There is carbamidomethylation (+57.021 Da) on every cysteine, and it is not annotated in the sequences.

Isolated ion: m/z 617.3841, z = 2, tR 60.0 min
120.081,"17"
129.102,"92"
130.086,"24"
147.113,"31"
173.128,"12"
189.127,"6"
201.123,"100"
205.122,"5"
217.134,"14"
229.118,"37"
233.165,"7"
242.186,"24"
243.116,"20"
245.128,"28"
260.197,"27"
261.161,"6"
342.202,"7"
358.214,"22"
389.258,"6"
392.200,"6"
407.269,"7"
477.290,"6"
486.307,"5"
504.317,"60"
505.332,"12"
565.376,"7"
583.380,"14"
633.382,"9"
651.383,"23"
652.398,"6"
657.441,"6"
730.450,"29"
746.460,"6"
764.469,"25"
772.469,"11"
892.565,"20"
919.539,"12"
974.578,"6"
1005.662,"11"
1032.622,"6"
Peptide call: DILKLFPFLK - 0.99
Mods: none
Chemical formula: C63H100N12O13
Theoretical neutral mass: 1232.7533 Da
Precursor mass error: +0.3 ppm
Bond coverage: 8 of 9
Observed mass: 1232.754 Da
Stretches of unproven order: D1-I2
Matched peaks:
120.081,"17" "imm. F"
129.102,"92" "y1-H2O"
130.086,"24" "y1-NH3"
147.113,"31" "y1"
173.128,"12" "unassigned"
189.127,"6" "unassigned"
201.123,"100" "a2"
205.122,"5" "unassigned"
217.134,"14" "FP-CO internal"
229.118,"37" "b2"
233.165,"7" "LF-CO internal"
242.186,"24" "y2-H2O"
243.116,"20" "unassigned"
245.128,"28" "FP internal"
260.197,"27" "y2"
261.161,"6" "LF internal"
342.202,"7" "b3"
358.214,"22" "LFP internal"
389.258,"6" "y3-H2O"
392.200,"6" "FPF internal"
407.269,"7" "y3"
477.290,"6" "unassigned"
486.307,"5" "y4-H2O"
504.317,"60" "y4"
505.332,"12" "unassigned"
565.376,"7" "b5-H2O"
583.380,"14" "b5"
633.382,"9" "unassigned"
651.383,"23" "y5"
652.398,"6" "unassigned"
657.441,"6" "unassigned"
730.450,"29" "b6"
746.460,"6" "unassigned"
764.469,"25" "y6"
772.469,"11" "unassigned"
892.565,"20" "y7"
919.539,"12" "unassigned"
974.578,"6" "b8"
1005.662,"11" "unassigned"
1032.622,"6" "unassigned"

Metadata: The sample: run type: standard. The peptide ions were fragmented by HCD. The sample consists of synthetic peptides.